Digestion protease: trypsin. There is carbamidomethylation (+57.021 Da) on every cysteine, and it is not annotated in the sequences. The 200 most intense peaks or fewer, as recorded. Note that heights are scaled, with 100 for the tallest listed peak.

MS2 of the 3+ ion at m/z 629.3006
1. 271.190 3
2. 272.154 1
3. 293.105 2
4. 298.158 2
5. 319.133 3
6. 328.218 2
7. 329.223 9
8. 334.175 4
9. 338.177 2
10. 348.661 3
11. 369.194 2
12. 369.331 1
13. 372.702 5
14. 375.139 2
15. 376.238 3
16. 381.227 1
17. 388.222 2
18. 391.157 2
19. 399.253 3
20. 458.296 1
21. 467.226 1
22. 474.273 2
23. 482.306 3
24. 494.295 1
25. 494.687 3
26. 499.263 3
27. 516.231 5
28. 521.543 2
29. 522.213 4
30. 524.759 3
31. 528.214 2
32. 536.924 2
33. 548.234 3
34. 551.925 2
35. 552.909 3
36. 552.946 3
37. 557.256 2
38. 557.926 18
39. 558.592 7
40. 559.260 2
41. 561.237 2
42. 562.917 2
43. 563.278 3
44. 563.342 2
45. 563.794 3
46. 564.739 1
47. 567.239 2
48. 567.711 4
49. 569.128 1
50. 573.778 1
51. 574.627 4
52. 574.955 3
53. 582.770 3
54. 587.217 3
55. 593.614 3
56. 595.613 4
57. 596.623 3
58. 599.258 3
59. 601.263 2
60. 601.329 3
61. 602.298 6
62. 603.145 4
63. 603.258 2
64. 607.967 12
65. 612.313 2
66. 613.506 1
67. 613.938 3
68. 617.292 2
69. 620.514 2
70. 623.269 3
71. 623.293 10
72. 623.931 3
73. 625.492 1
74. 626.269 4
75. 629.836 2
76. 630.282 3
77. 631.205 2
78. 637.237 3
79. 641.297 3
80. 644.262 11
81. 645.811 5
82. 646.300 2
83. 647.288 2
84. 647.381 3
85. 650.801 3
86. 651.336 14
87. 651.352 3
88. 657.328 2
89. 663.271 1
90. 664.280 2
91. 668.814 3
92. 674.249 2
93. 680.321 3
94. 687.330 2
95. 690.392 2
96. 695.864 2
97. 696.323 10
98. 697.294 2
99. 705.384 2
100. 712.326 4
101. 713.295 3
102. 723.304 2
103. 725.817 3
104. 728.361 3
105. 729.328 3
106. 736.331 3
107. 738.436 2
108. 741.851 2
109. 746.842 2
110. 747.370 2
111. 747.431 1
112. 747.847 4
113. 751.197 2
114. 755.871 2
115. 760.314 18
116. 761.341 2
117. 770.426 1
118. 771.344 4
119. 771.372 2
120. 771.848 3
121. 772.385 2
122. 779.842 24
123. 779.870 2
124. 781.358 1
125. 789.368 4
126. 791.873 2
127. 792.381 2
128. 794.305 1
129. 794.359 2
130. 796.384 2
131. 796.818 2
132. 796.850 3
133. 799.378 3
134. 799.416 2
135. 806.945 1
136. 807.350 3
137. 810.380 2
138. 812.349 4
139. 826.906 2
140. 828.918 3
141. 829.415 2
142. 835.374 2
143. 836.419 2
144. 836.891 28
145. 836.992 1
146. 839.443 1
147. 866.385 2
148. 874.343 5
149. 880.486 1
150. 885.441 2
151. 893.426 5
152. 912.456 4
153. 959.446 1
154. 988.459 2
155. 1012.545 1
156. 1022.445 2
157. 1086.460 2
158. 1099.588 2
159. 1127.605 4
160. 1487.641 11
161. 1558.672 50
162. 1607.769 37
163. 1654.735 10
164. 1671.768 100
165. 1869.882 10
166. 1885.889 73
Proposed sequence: TIIASLHEFNPM(+15.99)M(+15.99)GHR
Conf.: 90%
Next best: -
Mods: oxidation on M12 and oxidation on M13
Formula: C81H128N24O24S2
Calculated mass: 1884.8975 Da
Bond coverage: 10 of 15
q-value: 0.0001
Order not fixed by the main ion series: S5-L6, H7-F9, G14-R16
Fragment ions:
328.218: b3
338.177: int(SLH)
369.194: y3
391.157: int(EFN)
399.253: b4
516.231: y4
528.214: int(HEFN)
557.926: y14+++
563.794: b10++
595.613: y15+++
607.967: prec-CH4SO+++
612.313: b11++
623.293: prec-H2O+++
644.262: y10++
663.271: y5
760.314: y6
771.344: y13-NH3++
771.848: y13-NH3++ isotope
779.842: y13++
874.343: y7
1012.545: b9
1086.460: y9-CH4SO
1487.641: y12
1558.672: y13
1654.735: y14-NH3
1671.768: y14
1885.889: prec